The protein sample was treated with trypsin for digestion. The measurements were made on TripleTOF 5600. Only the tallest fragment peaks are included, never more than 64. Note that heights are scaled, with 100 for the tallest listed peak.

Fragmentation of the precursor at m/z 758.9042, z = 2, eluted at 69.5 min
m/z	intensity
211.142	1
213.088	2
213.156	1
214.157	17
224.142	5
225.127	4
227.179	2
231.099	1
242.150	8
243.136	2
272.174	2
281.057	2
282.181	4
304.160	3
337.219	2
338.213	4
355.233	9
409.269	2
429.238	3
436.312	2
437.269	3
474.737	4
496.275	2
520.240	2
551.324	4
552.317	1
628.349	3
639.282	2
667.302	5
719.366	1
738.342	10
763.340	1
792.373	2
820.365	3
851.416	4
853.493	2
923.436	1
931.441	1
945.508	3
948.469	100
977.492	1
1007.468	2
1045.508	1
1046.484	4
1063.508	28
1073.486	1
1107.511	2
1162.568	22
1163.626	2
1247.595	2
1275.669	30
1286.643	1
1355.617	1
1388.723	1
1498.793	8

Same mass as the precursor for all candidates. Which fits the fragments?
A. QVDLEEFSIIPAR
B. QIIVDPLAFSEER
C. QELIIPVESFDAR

The answer is QIIVDPLAFSEER, option B.

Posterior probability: 99%
Peak assignments: 304.160 (y2); 520.240 (y4); 667.302 (y5); 738.342 (y6); 851.416 (y7); 948.469 (y8); 474.737 (y8++); 1063.508 (y9); 1162.568 (y10); 1275.669 (y11); 1388.723 (y12); 242.150 (b2); 355.233 (b3); 931.441 (y8-NH3); 1045.508 (y9-H2O); 1046.484 (y9-NH3); 224.142 (b2-H2O); 225.127 (b2-NH3); 337.219 (b3-H2O); 338.213 (b3-NH3); 437.269 (b4-NH3); 551.324 (b5-H2O); 214.157 (a2); 211.142 (internal-PL); 282.181 (internal-PLA)